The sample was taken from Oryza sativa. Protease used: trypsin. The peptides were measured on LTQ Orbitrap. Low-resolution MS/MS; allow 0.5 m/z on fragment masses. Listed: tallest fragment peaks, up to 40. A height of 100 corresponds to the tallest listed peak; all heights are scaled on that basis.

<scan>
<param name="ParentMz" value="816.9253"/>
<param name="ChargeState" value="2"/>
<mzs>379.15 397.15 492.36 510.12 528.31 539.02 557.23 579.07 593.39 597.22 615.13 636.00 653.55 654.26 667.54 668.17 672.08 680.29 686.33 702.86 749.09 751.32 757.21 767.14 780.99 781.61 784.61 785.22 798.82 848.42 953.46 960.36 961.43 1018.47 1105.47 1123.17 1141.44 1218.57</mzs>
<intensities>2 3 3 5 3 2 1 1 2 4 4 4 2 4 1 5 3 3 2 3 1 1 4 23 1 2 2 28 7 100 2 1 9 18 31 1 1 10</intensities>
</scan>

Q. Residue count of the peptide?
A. Residues: 16.

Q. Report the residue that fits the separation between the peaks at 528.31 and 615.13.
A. A residue mass of 87.03, that of serine (S), matches the observed gap of 86.82.

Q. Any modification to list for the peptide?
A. The answer is no.

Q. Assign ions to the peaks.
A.
- b4-H2O, 397.15
- y4, 492.36
- b5, 528.31
- y5, 593.39
- b6-H2O, 597.22
- b6, 615.13
- b7-H2O, 654.26
- b7, 672.08
- y6, 680.29
- y14^2, 702.86
- y7, 751.32
- b8-H2O, 767.14
- b8, 785.22
- y8, 848.42
- b10, 953.46
- y9, 961.43
- y10, 1018.47
- y11, 1105.47
- y12, 1218.57

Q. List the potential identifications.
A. EVSVISGLPASTSTER, 99%

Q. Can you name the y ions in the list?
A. y4, y5, y6, y7, y8, y9, y10, y11, y12 and y14.